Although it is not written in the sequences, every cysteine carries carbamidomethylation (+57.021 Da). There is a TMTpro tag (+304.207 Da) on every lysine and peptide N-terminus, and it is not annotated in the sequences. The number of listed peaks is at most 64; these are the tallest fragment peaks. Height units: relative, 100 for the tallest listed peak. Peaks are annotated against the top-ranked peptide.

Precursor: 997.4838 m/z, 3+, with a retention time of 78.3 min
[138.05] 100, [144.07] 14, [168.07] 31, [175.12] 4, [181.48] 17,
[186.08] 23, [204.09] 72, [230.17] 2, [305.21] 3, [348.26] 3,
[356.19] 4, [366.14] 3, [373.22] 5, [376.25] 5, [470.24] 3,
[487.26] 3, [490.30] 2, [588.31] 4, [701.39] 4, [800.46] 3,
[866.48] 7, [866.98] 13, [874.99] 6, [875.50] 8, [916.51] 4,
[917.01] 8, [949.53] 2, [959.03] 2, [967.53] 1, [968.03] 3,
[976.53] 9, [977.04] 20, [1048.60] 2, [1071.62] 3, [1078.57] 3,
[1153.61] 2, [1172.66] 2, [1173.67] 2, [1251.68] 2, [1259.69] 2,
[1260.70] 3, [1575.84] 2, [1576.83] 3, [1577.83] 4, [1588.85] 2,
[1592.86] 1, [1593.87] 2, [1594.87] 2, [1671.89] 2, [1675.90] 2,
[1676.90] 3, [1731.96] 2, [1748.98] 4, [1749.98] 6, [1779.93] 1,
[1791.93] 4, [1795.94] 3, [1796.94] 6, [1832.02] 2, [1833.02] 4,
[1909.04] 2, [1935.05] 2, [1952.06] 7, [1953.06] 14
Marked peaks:
- 175.12: y1 +R
- 373.22: y3 +PT
- 487.26: y4 +N
- 588.31: y5 +T
- 701.39: y6 +I
- 800.46: y7 +V
- 1071.62: y10 +GTL
- 1172.66: y11 +T
- 1259.69: y12 +S
- 376.25: b1 +A
- 490.30: b2 +N
- 949.53: b7
- 1048.60: b8 +V
- 356.19: y3-NH3
- 470.24: y4-NH3
- 348.26: a1
- 138.05: oxonium HexNAc fragment
- 144.07: oxonium HexNAc fragment
- 168.07: oxonium HexNAc-2H2O
- 186.08: oxonium HexNAc-H2O
- 204.09: oxonium HexNAc
- 366.14: oxonium HexHexNAc
- 874.99: Y0²⁺
- 976.53: Y1²⁺
- 1748.98: Y0
- 1952.06: Y1
- 305.21: tag ion
- 875.50: Y0²⁺ M+1
- 977.04: Y1²⁺ M+1
- 1173.67: y11 M+1
- 1260.70: y12 M+1
- 1749.98: Y0 M+1
- 1953.06: Y1 M+1
Peptide matches:
1. ANSTGTLVITNPTR plus an N-glycan near 1241 Da; its composition is open [0.90]

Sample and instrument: Species in the dataset: Homo sapiens and Mus musculus. Conditions of this sample: run type: fraction series; material: hippocampus; tmt channels: wild type and Crbn knockout mice (4 each); fraction: 7. Proteolytic enzyme: trypsin. Spectra were acquired by HCD fragmentation; the instrument was Orbitrap Eclipse.